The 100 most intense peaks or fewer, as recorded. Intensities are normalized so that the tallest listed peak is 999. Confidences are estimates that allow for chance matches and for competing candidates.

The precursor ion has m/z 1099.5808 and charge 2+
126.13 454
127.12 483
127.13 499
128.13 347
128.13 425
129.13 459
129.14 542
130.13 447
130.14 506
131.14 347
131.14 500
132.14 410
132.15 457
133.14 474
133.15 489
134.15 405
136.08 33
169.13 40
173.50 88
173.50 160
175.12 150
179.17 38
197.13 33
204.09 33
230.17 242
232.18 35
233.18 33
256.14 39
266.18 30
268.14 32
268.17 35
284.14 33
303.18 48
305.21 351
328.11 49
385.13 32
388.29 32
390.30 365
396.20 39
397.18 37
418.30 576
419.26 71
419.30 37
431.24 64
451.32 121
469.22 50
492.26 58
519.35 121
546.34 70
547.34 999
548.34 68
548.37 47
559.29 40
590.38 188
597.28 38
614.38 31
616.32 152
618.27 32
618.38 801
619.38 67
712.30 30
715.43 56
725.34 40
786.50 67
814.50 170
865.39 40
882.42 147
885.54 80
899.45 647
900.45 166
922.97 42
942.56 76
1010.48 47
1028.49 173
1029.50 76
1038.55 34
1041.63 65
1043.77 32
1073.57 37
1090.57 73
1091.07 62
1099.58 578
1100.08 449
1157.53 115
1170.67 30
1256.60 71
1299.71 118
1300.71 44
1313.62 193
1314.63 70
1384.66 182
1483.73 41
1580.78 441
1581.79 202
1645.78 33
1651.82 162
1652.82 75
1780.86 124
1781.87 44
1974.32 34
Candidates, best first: {"[TMTpro]-LEAPVAGVEEPWGQQQR": "confident, 99%"}
PTMs: a TMTpro tag on the N-terminus | Molecular formula: C91[13C]7H153N25[15N]2O30 | Monoisotopic mass: 2197.1452 Da | Mass error: +0.8 ppm | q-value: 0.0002 | Precursor neutral mass: 2197.147 Da | Order taken from the database: P11-W12
Peak annotations:
  547.34 b2
  618.38 b3
  899.45 y7
  1099.58 prec++
  418.30 b1
  129.14 reporter ion
  130.14 reporter ion
  131.14 reporter ion
  127.13 reporter ion
  133.15 reporter ion
  127.12 reporter ion
  133.14 reporter ion
  129.13 reporter ion
  132.15 reporter ion
  126.13 reporter ion
  1100.08 prec++ M+1
  130.13 reporter ion
  1580.78 y14
  128.13 reporter ion
  132.14 reporter ion
  134.15 reporter ion
  390.30 a1
  305.21 cleaved tag
  128.13 reporter ion
  131.14 reporter ion
  1581.79 y14 M+1
  1313.62 y11
  590.38 a3
  1384.66 y12
  1028.49 y8
  814.50 b5
  900.45 y7 M+1
  1651.82 y15
  616.32 y5
  175.12 y1
  882.42 y7-NH3
  1780.86 y16
  519.35 a2
  1299.71 b10
  1157.53 y9
  885.54 b6
  1029.50 y8 M+1
  942.56 b7
  1652.82 y15 M+1
  1090.57 prec-H2O++
  1256.60 y10
  1314.63 y11 M+1
  548.34 b2 M+1
  619.38 b3 M+1
  786.50 a5
  1041.63 b8
  431.24 y3
  1091.07 prec-H2O++ M+1
  715.43 b4
  469.22 internal PWGQ
  303.18 y2
  1010.48 y8-H2O
  1781.87 y16 M+1
  1300.71 b10 M+1
  1483.73 y13
  725.34 internal PWGQQQ
  169.13 internal PV-CO
  559.29 y4
  256.14 internal PW-CO
  597.28 internal PWGQQ
  419.30 b1 M+1
  268.17 internal APV
  284.14 internal PW
  197.13 internal PV
  1170.67 b9

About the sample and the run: Taxonomy: Rattus norvegicus. The digestion used trypsin. The mass spectrometer used was Orbitrap Fusion, with HCD as the fragmentation method.